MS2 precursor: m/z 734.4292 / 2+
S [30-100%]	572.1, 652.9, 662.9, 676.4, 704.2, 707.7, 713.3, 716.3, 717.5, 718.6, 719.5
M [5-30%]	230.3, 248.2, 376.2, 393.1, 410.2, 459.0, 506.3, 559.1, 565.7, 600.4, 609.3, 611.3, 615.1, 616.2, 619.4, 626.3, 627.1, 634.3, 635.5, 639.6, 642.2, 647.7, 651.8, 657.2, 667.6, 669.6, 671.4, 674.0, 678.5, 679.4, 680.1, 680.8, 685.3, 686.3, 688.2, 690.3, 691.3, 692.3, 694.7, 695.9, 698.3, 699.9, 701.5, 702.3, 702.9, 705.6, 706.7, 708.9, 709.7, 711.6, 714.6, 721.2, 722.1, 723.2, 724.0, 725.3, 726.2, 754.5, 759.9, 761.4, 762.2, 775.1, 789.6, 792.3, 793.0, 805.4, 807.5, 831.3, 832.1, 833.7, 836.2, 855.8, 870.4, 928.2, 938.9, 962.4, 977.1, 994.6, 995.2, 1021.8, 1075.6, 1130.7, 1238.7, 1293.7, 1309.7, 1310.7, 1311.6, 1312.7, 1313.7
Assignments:
676.4 b3
725.3 precursor-H2O²⁺
1075.6 y8
962.4 y7
789.6 b4
393.1 b1
792.3 y6
1130.7 b7
1293.7 b8
506.3 b2
Leading candidate: (tmt)-YIK(ac)LQNVYR, probability 0.90
Modified residues: a TMT 6/10/11-plex tag on the N-terminus and acetylation on K3 | Precursor error: -0.7 ppm | Bonds covered: 6 of 8 | Neutral mass: 1466.844 Da

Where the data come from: Species sampled: Homo sapiens. Experimental condition: material: cells; health: high grade serous ovarian cancer; extract: acetyl-lysine peptide enrichment (acetylome); multiplexed conditions: cell line pairs (platinum-sensitive and resistant), carboplatin 8 h, 24 h or vehicle, plus bridge channel. The digestion used trypsin. The instrument in this experiment was Orbitrap Fusion; ions were fragmented by CID. Fragment masses are of low resolution, good to about 0.5 m/z.